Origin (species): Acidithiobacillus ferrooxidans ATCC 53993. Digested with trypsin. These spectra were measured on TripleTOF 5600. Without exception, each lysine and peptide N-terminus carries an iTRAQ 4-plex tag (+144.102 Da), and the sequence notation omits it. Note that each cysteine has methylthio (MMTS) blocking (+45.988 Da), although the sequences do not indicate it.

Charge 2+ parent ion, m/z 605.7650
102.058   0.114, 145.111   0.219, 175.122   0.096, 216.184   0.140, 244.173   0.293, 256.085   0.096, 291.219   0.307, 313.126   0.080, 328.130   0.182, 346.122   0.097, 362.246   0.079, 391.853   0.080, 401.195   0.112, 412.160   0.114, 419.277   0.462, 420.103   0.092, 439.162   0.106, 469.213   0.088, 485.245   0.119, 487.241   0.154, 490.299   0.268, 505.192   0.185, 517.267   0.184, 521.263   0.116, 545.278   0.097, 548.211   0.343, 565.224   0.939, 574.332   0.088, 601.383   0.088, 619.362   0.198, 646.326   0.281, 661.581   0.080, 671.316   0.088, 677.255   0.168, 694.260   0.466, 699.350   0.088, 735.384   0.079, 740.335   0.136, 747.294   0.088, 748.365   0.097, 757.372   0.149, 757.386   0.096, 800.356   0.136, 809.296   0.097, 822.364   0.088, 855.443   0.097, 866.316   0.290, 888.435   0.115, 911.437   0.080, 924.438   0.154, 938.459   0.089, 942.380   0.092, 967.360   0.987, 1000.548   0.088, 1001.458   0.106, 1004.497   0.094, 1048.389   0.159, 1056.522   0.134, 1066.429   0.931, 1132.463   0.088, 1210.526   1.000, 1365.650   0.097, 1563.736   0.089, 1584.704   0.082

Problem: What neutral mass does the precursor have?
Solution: Mass (neutral) 1209.515 Da, computed as (m/z − 1.00728) × 2.

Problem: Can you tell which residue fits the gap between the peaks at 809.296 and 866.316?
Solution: Difference 57.020, in line with glycine (G) (residue mass 57.021).

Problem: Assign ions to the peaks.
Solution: 145.111 (tag ion) | 175.122 (y1) | 216.184 (a1) | 244.173 (b1) | 517.267 (b4) | 565.224 (y5) | 646.326 (b5) | 694.260 (y6) | 809.296 (y7) | 866.316 (y8) | 967.360 (y9)

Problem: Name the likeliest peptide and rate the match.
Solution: {"VTGDEPGSCR": 0.99}

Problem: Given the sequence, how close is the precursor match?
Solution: The error is -7.1 ppm, given a calculated m/z of 605.7693.